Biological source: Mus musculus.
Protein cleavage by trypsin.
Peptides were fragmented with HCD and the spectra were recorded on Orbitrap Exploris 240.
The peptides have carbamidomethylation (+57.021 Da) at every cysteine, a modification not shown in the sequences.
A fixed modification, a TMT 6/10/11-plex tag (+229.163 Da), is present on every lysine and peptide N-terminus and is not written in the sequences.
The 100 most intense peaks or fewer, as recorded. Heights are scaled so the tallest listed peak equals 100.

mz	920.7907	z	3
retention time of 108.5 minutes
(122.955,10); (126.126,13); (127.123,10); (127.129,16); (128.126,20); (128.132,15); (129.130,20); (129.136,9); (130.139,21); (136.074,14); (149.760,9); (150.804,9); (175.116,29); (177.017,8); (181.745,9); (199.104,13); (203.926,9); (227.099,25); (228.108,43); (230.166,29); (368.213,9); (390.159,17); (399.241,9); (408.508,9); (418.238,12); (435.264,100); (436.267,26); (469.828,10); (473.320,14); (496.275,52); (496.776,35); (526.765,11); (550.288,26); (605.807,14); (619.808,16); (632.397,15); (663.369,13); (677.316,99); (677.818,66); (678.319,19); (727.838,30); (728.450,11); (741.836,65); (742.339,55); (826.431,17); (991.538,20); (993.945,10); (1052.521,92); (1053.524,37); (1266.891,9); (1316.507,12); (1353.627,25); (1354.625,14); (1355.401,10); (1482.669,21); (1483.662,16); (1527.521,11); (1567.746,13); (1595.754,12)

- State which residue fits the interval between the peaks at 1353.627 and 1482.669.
  Gap: 129.042 | Match: glutamate (E) | Residue mass: 129.043

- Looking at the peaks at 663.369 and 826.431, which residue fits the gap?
  Peak-to-peak difference 163.062; matches tyrosine (Y), residue mass 163.063.

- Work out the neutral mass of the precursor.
  2759.350 Da; that is (m/z − 1.00728) times 3.

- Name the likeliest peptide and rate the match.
  RVFIMDSCDELIPEYLN(deam)FIR
Match confidence: 0.99

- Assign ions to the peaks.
  y1+ +R 175.116, y3+ +FI 435.264, y4+ +N(deam) 550.288, y5+ +L 663.369, y6+ +Y 826.431, y8+ +PE 1052.521, y8++ 526.765, b3+ +RVF 632.397, b6+ +IMD 991.538, b6++ 496.275, b8++ +SC 619.808, b9+ +D 1353.627, b9++ 677.316, b10+ +E 1482.669, b10++ 741.836, b11+ +L 1595.754, y3-NH3+ 418.238, b4-NH3+ 728.450, a11+ 1567.746, PE-CO internal 199.104, PE internal 227.099, PEY internal 390.159, immonium Y 136.074, intact tag 230.166, tag reporter 126.126, tag reporter 127.123, tag reporter 127.129, tag reporter 128.126, tag reporter 128.132, tag reporter 129.130, tag reporter 129.136, tag reporter 130.139, y3+ iso1 436.267, b6++ iso1 496.776, b9++ iso1 677.818, b9++ iso2 678.319, b10++ iso1 742.339, y8+ iso1 1053.524, b9+ iso1 1354.625, b10+ iso1 1483.662

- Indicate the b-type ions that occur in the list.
  b3, b6, b8, b9, b10 and b11.

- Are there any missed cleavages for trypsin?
  1 found, after R1.

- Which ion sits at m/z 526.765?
  That's y8++ at m/z 526.765, in other words the last 8 residues (PEYLNFIR), charge 2+.

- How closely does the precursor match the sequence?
  The computed m/z is 920.8028; the error is therefore -13.1 ppm.